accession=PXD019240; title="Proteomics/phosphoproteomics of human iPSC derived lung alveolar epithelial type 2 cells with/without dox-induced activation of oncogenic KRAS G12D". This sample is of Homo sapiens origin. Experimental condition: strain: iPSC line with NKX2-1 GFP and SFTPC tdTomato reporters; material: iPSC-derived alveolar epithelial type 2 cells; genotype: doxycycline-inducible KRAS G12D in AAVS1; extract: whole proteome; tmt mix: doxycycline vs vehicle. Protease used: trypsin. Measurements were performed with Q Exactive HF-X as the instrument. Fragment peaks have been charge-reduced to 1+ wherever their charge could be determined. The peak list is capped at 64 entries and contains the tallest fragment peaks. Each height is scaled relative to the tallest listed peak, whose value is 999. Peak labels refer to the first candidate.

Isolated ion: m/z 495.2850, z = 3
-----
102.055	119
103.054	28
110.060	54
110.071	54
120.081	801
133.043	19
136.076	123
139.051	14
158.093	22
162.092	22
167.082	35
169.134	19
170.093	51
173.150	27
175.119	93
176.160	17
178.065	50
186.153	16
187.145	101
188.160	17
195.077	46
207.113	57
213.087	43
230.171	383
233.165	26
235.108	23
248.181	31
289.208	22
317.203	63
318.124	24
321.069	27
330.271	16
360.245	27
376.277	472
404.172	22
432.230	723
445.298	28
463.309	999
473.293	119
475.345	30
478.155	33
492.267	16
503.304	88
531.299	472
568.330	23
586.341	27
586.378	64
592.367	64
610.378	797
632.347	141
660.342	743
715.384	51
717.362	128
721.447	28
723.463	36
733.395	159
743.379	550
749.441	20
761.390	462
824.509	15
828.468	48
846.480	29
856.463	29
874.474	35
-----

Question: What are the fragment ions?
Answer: 463.31 y2; 120.08 immonium F; 610.38 y3; 660.34 b4; 432.23 b2; 743.38 b5-H2O; 531.30 b3; 376.28 y1; 761.39 b5; 230.17 cleaved tag; 733.40 a5; 632.35 a4; 102.06 immonium E; 503.30 a3; 592.37 y3-H2O; 317.20 b1; 207.11 FS-CO internal; 723.46 y4; 874.47 b6; 856.46 b6-H2O; 846.48 a6; 445.30 y2-H2O; 235.11 FS internal; 289.21 a1; 824.51 y5

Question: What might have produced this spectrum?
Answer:
1. [TMT6plex]-SDVETIFSK[TMT6plex] (0.99)